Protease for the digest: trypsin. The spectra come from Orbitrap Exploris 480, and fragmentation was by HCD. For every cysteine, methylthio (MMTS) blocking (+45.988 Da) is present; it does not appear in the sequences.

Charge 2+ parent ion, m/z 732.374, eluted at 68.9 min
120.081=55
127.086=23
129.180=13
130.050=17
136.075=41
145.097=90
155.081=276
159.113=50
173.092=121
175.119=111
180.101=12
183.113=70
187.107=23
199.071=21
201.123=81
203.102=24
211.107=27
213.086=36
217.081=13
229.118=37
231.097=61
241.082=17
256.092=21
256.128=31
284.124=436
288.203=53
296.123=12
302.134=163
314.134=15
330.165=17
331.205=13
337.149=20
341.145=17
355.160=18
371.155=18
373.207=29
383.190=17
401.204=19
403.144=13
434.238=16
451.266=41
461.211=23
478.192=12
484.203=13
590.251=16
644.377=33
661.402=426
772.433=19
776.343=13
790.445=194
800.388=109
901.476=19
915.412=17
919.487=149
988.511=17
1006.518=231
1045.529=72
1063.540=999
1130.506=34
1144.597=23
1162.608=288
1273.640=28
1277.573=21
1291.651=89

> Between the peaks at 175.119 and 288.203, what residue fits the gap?
The interval measures 113.084 and matches leucine or isoleucine (L/I), residue mass 113.084.

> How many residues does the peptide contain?
Residue count: 13.

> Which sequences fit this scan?
ATEVGSEEPLYIR
Match confidence: high, 99%
Lower-ranked matches: none found

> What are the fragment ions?
136.075: immonium Y
145.097: a(2)
155.081: b(2)-H2O
173.092: b(2)
175.119: y(1)
199.071: internal SE-H2O
201.123: internal EV-CO
203.102: internal TE-CO
211.107: internal EV-H2O
213.086: internal TE-H2O
217.081: internal SE
229.118: internal EV
231.097: internal TE
284.124: b(3)-H2O
288.203: y(2)
302.134: b(3)
330.165: internal TEV
373.207: a(4)
383.190: b(4)-H2O
401.204: b(4)
403.144: internal GSEE
434.238: y(3)-NH3
451.266: y(3)
644.377: y(5)-NH3
661.402: y(5)
772.433: y(6)-H2O
790.445: y(6)
901.476: y(7)-H2O
919.487: y(7)
988.511: y(8)-H2O
1006.518: y(8)
1045.529: y(9)-H2O
1063.540: y(9)
1144.597: y(10)-H2O
1162.608: y(10)
1273.640: y(11)-H2O
1291.651: y(11)